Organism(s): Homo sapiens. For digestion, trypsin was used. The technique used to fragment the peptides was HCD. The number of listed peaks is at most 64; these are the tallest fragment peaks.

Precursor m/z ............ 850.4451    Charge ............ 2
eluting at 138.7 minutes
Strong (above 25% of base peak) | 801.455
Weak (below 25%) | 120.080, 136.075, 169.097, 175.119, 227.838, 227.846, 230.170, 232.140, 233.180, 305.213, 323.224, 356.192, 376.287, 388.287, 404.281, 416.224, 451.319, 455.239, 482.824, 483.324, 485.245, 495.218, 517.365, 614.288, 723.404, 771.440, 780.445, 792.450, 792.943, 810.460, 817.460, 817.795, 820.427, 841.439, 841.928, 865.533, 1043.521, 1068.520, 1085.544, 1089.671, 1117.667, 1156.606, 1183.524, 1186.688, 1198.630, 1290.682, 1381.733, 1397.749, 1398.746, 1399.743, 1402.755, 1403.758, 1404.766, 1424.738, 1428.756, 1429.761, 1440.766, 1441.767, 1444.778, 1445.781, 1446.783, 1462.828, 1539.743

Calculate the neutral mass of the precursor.
The calculation (m/z − 1.00728) × 2 returns 1698.876 Da.

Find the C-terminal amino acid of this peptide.
It is arginine (R).

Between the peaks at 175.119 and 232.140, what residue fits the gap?
A gap of 57.021 fits glycine (G), residue mass 57.021.

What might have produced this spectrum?
[TMTpro]-VLPAFRES[Phospho]PSGR - very high

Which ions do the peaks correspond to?
y1 175.119
y2 232.140
y4 416.224
y10 1183.524
b1 404.281
b2 517.365
b7 1117.667
y5-H3PO4 485.245
y6-H3PO4 614.288
y10-H3PO4 1085.544
y11-H3PO4 1198.630
b8-H3PO4 1186.688
a1 376.287
a7 1089.671
prec-H3PO4^2 801.455
prec-H2O^2 841.439
prec-NH3^2 841.928
PA internal 169.097
immonium F 120.080
cleaved tag 305.213

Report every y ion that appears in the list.
y1, y2, y4 and y10.

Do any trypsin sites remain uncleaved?
1 missed: after R6.

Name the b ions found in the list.
b1, b2 and b7.

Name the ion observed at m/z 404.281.
m/z 404.281 is identified as b1, representing the first residue (V), charge 1+.